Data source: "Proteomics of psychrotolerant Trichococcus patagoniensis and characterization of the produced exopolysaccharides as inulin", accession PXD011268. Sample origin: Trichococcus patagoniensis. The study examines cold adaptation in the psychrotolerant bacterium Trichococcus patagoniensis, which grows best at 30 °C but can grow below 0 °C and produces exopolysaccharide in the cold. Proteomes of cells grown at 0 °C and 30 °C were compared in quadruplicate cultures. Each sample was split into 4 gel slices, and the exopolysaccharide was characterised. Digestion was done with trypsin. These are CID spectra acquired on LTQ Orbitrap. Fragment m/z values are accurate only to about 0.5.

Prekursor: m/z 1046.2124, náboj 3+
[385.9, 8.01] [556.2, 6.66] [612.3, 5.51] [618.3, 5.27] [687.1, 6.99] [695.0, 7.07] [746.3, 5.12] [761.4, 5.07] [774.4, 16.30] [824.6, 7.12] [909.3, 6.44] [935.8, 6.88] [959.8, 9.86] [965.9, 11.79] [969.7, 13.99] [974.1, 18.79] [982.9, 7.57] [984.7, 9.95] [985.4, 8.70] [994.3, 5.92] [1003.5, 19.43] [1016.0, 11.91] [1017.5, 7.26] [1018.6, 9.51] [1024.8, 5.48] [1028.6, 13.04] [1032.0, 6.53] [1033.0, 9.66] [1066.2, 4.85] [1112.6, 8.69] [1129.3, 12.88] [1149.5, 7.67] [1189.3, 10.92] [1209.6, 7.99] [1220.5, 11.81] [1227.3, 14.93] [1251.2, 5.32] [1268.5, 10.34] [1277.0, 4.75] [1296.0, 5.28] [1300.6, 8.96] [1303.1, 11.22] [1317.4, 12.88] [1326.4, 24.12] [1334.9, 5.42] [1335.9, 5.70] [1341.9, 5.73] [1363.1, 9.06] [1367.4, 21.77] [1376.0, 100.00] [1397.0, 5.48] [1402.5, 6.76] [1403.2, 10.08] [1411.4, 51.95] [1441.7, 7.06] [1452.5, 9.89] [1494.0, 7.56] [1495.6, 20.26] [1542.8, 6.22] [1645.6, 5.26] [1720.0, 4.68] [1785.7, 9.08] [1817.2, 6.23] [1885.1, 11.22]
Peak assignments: y11+ (1149.5), y12+ (1220.5), y20++ (1017.5), y29+++ (965.9), b19++ (909.3), b26++ (1277.0), b28++ (1376.0), b29++ (1411.4), b31++ (1495.6), b28-H2O++ (1367.4), y10-NH3+ or b21-H2O++ (985.4), b26-H2O++ or b26-NH3++ (1268.5)
Possible identities:
  AAVAAGLEGM(+15.99)ESIFKGPTAVAFSSEDVVAPAK 0.90
PTMs: oxidation on M10; Error: +11.3 ppm; Matched intensity: 36%; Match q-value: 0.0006; Measured neutral mass: 3135.615 Da; Order not shown by the fragments: A1-V3, A4-S12, I13-A19, F22-D26, P30-A31